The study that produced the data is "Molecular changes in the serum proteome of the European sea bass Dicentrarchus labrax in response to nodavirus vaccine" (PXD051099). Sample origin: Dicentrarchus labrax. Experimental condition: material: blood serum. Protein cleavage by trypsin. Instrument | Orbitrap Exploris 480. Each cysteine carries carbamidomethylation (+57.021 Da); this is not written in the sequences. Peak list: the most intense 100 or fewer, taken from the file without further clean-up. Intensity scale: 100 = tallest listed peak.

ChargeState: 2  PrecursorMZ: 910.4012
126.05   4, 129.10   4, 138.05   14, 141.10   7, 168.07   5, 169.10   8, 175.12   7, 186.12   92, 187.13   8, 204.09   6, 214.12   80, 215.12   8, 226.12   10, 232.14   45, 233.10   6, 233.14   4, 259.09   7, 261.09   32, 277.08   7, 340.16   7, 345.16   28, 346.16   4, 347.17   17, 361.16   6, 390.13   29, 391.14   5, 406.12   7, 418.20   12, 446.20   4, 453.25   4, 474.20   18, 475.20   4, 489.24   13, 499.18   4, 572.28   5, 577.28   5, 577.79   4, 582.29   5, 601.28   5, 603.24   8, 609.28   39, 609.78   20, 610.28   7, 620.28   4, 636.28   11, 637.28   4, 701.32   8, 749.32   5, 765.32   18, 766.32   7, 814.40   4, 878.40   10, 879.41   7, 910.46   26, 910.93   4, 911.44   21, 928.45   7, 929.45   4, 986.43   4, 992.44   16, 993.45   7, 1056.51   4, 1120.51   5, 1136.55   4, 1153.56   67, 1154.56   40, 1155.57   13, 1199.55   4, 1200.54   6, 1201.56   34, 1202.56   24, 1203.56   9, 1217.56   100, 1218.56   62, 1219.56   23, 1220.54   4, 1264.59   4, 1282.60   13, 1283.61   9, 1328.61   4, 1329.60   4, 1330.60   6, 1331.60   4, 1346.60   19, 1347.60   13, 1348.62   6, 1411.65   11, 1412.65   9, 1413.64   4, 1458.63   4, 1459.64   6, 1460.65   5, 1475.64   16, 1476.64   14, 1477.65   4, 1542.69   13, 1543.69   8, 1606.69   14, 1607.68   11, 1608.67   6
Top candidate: NVMEEPQNLEM[+15.9949]AADGR [confident]
Mods: oxidation on M11
Mass error: +0.1 ppm
Matched intensity: 82%
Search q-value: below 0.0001
Protein match: Biotinidase (A0A8C4ELY3)
Stretches of unproven order: N1-V2
Labelled peaks:
mz,ion
175.12,y1
186.12,a2
187.13,a2 M+1
214.12,b2
215.12,b2 M+1
226.12,int PQ
232.14,y2
233.10,int ME-CO
233.14,y2 M+1
259.09,int EE
261.09,int ME
277.08,int EM[+15.9949]
340.16,int PQN
345.16,b3
346.16,b3 M+1
347.17,y3
390.13,int MEE
391.14,int MEE M+1
418.20,y4
446.20,a4
453.25,int PQNL
474.20,b4
475.20,b4 M+1
489.24,y5
572.28,y6-CH4SO
577.28,y11-CH4SO^2
577.79,y11-CH4SO^2 M+1
582.29,int PQNLE
603.24,b5
609.28,y11^2
609.78,y11^2 M+1
610.28,y11^2 M+2
636.28,y6
637.28,y6 M+1
701.32,y7-CH4SO
765.32,y7
766.32,y7 M+1
814.40,y8-CH4SO
878.40,y8
879.41,y8 M+1
928.45,y9-CH4SO
929.45,y9-CH4SO M+1
992.44,y9
993.45,y9 M+1
1056.51,y10-CH4SO
1120.51,y10
1153.56,y11-CH4SO
1154.56,y11-CH4SO M+1
1155.57,y11-CH4SO M+2
1199.55,y11-H2O
1200.54,y11-NH3
1217.56,y11
1218.56,y11 M+1
1219.56,y11 M+2
1282.60,y12-CH4SO
1283.61,y12-CH4SO M+1
1346.60,y12
1347.60,y12 M+1
1411.65,y13-CH4SO
1412.65,y13-CH4SO M+1
1413.64,y13-CH4SO M+2
1475.64,y13
1476.64,y13 M+1
1477.65,y13 M+2
1542.69,y14-CH4SO
1543.69,y14-CH4SO M+1
1606.69,y14
1607.68,y14 M+1
1608.67,y14 M+2